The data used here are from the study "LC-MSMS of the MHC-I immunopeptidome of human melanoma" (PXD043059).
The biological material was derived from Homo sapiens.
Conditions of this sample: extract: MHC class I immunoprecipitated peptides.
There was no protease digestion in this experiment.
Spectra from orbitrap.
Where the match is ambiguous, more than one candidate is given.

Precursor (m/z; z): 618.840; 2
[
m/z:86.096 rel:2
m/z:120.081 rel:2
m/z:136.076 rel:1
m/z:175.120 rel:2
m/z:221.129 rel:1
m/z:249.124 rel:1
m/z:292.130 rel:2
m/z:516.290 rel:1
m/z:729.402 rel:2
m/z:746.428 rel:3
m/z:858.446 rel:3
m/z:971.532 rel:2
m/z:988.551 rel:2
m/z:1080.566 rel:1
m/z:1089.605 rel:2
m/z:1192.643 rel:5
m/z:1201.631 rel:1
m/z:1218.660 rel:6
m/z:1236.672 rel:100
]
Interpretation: FTIENVTRTR
Reliability: fairly confident, 90%
Modified residues: none
Molecular formula: C53H89N17O17
Calculated mass: 1235.6622 Da
Share of listed intensity explained: 88%
Bonds covered: 4 of 9
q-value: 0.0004
Protein: RNA-binding protein PNO1 (PNO1, Q9NRX1)
Species: Homo sapiens
Neutral mass: 1235.665 Da
Residues the ladder does not order: I3-E4, N5-T9
Identified fragments:
[
m/z:86.096 rel:2 annotation:imm. L/I
m/z:120.081 rel:2 annotation:imm. F
m/z:136.076 rel:1 annotation:?
m/z:175.120 rel:2 annotation:y1
m/z:221.129 rel:1 annotation:a2
m/z:249.124 rel:1 annotation:b2
m/z:292.130 rel:2 annotation:?
m/z:516.290 rel:1 annotation:y4-NH3
m/z:729.402 rel:2 annotation:y6-NH3
m/z:746.428 rel:3 annotation:y6
m/z:858.446 rel:3 annotation:y7-NH3
m/z:971.532 rel:2 annotation:y8-NH3
m/z:988.551 rel:2 annotation:y8
m/z:1080.566 rel:1 annotation:?
m/z:1089.605 rel:2 annotation:y9
m/z:1192.643 rel:5 annotation:?
m/z:1201.631 rel:1 annotation:?
m/z:1218.660 rel:6 annotation:?
m/z:1236.672 rel:100 annotation:p
]